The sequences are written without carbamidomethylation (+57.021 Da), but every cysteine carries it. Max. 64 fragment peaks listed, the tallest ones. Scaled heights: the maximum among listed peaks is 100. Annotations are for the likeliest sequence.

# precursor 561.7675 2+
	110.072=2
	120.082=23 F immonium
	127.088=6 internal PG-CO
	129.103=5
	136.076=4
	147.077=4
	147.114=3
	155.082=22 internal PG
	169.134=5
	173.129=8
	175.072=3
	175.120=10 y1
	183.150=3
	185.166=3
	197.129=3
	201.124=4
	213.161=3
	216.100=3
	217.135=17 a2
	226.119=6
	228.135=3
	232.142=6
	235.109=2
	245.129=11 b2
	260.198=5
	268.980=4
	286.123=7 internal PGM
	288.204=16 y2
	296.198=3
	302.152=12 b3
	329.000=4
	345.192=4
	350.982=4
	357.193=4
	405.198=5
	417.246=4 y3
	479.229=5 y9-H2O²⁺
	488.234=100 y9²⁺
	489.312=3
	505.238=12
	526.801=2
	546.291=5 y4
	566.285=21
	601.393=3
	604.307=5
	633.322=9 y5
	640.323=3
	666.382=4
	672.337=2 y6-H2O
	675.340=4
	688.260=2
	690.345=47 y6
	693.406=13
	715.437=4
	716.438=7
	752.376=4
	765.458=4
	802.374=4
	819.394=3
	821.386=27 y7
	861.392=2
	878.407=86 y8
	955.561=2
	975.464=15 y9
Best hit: FPGMGSEELR 99%
Modified residues: none
Monoisotopic mass: 1121.5175 Da
Species: Homo sapiens
Residues whose order the peaks leave open: none

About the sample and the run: The sample comes from Homo sapiens. Precursor fragmentation: HCD.